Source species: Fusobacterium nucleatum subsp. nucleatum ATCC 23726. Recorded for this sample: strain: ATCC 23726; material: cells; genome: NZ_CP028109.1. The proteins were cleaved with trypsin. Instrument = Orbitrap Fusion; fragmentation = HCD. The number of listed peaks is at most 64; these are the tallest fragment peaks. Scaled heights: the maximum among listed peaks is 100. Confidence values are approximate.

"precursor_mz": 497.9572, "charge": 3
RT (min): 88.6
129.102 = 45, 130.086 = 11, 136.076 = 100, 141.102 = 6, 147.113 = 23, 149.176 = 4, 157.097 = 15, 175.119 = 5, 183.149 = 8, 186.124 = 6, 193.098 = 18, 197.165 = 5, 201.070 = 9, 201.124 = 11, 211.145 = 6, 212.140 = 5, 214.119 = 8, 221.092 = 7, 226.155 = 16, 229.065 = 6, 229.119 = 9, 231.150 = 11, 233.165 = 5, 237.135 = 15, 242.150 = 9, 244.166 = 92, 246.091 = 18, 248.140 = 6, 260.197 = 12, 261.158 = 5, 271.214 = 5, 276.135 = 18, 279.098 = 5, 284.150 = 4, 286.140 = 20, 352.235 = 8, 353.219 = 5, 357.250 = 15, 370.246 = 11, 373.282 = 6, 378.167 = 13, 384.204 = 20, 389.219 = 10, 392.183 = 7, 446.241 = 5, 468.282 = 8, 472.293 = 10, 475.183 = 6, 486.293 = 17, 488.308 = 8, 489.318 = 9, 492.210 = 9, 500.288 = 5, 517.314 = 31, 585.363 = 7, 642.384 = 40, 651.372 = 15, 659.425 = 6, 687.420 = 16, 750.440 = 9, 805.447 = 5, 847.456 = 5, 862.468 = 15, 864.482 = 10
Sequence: KIQFIGYGVELPK (99%)
Error: +0.0 ppm | Bonds covered: 10 of 12 | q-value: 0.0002 | Protein match: 3-oxoacyl-(Acyl carrier protein) synthase III (fabH2, D5RCS7) | Position in protein: 3-15 | Stretches of unproven order: K1-Q3
Labelled peaks:
  129.102 y1-H2O
  130.086 y1-NH3
  136.076 immonium Y
  147.113 y1
  157.097 int(GV)
  183.149 int(LP-CO)
  193.098 int(GY-CO)
  201.124 int(VE-CO)
  211.145 int(LP)
  221.092 int(GY)
  226.155 y2-H2O
  229.119 int(VE)
  233.165 int(FI-CO)
  242.150 int(IQ)
  244.166 y2
  248.140 int(QF-CO)
  261.158 int(FI)
  276.135 int(QF)
  286.140 int(GVE)
  352.235 b3-H2O
  353.219 b3-NH3
  357.250 y3
  370.246 b3
  389.219 int(IQF)
  446.241 int(QFIG)
  468.282 y4-H2O
  486.293 y4
  489.318 a4
  500.288 b4-NH3
  517.314 b4
  585.363 y5
  642.384 y6
  659.425 a6
  687.420 b6
  805.447 y7
  862.468 y8